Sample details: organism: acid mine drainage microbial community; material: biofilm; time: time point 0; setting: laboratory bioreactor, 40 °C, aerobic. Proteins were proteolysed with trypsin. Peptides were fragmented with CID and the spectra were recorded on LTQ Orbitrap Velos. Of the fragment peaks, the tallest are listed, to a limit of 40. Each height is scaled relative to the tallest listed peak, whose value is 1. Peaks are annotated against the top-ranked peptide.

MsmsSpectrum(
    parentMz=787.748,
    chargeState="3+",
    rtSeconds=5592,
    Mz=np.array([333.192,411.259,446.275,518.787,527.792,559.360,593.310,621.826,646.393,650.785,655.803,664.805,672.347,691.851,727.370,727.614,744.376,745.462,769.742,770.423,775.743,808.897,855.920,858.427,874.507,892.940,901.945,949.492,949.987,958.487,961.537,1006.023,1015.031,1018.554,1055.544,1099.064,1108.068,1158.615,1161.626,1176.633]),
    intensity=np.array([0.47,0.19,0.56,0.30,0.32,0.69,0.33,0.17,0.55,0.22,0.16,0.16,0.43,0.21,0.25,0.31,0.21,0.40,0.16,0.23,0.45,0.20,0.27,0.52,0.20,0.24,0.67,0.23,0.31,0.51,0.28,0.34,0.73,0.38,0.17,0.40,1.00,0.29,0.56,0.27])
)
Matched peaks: 333.19 [y(2) +WK] | 446.28 [y(3) +L] | 559.36 [y(4) +L] | 646.39 [y(5) +S] | 745.46 [y(6) +V] | 874.51 [y(7) +E] | 961.54 [y(8) +S] | 1018.55 [y(9) +G] | 1176.63 [y(11) +GT] | 527.79 [b(10)++] | 593.31 [b(11)++ +M] | 621.83 [b(12)++ +G] | 672.35 [b(13)++ +T] | 744.38 [b(15)++ +GS] | 808.90 [b(16)++ +E] | 858.43 [b(17)++ +V] | 901.95 [b(18)++ +S] | 958.49 [b(19)++ +L] | 1015.03 [b(20)++ +L] | 1108.07 [b(21)++ +W] | 1158.62 [y(11)-H2O] | 518.79 [b(10)-H2O++] | 691.85 [b(14)-H2O++] | 892.94 [b(18)-H2O++] | 949.49 [b(19)-H2O++] | 1006.02 [b(20)-H2O++] | 1099.06 [b(21)-H2O++] | 949.99 [b(19)-H2O++ isotope]
Matches: {"EASKEPVVTLMGTGSEVSLLWK": "99%"}
Mods: none; Elemental formula: C105H173N25O34S; Calculated monoisotopic mass: 2360.2297 Da; Intensity explained: 78%; Observed mass: 2360.222 Da; Residues the ladder does not order: E1-L10